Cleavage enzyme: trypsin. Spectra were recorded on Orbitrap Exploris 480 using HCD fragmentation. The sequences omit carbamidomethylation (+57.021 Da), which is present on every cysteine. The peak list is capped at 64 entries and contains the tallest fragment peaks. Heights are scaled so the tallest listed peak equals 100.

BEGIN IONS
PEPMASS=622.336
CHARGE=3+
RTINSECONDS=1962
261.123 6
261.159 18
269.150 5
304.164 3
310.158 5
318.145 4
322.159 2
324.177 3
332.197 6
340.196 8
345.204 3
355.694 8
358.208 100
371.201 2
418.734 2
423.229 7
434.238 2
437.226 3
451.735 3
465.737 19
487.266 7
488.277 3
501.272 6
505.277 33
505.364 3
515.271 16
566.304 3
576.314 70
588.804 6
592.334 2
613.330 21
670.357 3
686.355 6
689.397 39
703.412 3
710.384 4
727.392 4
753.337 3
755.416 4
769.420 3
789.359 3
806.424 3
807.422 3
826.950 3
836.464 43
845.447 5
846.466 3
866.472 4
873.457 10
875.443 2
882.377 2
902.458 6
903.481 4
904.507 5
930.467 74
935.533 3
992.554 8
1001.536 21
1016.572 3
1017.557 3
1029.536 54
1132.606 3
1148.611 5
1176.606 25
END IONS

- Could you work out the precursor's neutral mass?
  Take the m/z, subtract 1.00728, multiply what remains by 3, and you get 1863.986 Da.

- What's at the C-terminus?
  K (lysine).

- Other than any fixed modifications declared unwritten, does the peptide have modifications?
  No modifications to list.

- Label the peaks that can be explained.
  261.12 is internal PY, 261.16 is y3, 304.16 is internal GVF, 318.15 is internal PYG, 332.20 is internal FLA, 340.20 is y4-H2O, 345.20 is y7²⁺, 355.69 is b6²⁺, 358.21 is y4, 371.20 is b3, 418.73 is y8²⁺, 437.23 is b7²⁺, 465.74 is b8²⁺, 505.28 is y5, 515.27 is b9²⁺, 576.31 is y6, 588.80 is b10²⁺, 613.33 is b5, 689.40 is y7, 710.38 is b6, 836.46 is y8, 930.47 is b8, 935.53 is y9, 992.55 is y10, 1001.54 is a9, 1029.54 is b9, 1148.61 is a10, 1176.61 is b10

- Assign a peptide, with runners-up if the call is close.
  VDRIEPYGVFLAFPGGK
Conf.: secure, 99%
Other contenders: none in contention

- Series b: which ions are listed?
  b3, b5, b6, b7, b8, b9 and b10.

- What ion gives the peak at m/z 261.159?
  m/z 261.159 represents y3, namely the last 3 residues (GGK), charge 1+.

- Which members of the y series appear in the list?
  y3, y4, y5, y6, y7, y8, y9 and y10.

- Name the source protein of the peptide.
  30S ribosomal protein S1 (BHS09_17520, A0AAE6KWN0), residues 547 to 563 (shared; other genes: 1).